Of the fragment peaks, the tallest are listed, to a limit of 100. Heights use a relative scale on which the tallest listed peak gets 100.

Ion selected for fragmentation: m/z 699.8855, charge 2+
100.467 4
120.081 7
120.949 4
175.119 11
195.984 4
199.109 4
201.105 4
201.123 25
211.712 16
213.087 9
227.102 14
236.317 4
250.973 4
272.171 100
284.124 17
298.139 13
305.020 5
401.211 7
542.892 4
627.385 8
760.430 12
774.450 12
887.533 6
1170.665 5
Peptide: no peptide assigned

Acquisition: The sample originates from Bacillus subtilis subsp. subtilis str. 168. Sample conditions: strain: 168. For digestion, trypsin was used. MS used: Q Exactive.